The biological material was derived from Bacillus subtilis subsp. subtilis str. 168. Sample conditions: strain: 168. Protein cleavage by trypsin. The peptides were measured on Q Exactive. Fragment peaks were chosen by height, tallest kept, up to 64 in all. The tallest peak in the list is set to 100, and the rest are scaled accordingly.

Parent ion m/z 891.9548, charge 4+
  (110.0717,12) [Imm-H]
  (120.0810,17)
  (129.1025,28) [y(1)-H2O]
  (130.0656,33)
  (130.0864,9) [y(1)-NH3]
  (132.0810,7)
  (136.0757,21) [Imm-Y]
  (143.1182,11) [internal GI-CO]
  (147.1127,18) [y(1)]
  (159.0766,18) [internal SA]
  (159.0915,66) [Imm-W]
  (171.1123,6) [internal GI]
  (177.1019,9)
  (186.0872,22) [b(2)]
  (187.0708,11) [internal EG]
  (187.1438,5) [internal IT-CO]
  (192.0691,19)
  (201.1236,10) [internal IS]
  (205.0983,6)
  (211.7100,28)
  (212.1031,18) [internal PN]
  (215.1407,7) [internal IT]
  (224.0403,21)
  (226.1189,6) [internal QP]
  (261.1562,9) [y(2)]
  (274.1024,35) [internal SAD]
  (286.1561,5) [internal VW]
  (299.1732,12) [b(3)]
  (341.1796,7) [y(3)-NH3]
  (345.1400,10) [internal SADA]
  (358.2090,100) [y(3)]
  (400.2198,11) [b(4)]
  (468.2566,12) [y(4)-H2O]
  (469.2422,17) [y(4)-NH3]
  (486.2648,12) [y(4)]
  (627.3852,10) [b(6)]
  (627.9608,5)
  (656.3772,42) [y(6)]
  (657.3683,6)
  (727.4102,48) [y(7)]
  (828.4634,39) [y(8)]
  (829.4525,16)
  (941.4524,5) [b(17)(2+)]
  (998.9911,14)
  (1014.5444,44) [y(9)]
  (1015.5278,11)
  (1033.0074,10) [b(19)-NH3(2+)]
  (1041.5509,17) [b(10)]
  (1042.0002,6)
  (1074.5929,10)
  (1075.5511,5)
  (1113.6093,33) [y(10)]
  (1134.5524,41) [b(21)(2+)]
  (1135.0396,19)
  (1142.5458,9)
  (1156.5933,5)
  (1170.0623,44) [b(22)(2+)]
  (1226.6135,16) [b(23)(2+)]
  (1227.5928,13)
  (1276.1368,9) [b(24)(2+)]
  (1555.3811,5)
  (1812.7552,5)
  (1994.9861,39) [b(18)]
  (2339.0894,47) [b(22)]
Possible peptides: {"ANITKVEEGVVYNHDDPISADAIVWTAGIQPNK": "99%"}
Modifications: none
Formula: C158H246N42O52
Calculated mass: 3563.7896 Da
Cleavages seen: 18 of 32
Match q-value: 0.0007